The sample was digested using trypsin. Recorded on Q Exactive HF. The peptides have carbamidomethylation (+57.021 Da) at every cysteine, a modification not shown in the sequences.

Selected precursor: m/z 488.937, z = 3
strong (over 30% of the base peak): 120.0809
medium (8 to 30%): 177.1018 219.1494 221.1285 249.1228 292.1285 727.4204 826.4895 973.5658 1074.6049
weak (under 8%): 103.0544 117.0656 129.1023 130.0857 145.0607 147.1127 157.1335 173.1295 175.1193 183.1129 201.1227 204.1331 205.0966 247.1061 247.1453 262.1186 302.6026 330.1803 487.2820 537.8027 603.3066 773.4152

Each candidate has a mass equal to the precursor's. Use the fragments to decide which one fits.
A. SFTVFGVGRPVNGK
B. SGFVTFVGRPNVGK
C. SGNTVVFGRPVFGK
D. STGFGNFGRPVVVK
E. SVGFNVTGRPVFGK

Answer: B, SGFVTFVGRPNVGK. Compare the matched b and y ions: 4 for A, 10 for B, 3 for C, 2 for D and 4 for E.

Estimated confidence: 0.99
Peak annotations: a2 117.0656 | Imm-F 120.0809 | y1-H2O 129.1023 | y1-NH3 130.0857 | b2 145.0607 | y1 147.1127 | int VT-CO 173.1295 | int GF-CO 177.1018 | int VT-H2O 183.1129 | int VT 201.1227 | y2 204.1331 | int GF 205.0966 | int FV-CO 219.1494 | int TF-CO 221.1285 | int FV 247.1453 | int TF 249.1228 | b3 292.1285 | y9²⁺ 487.2820 | y10²⁺ 537.8027 | y7 727.4204 | y8 826.4895 | y9 973.5658 | y10 1074.6049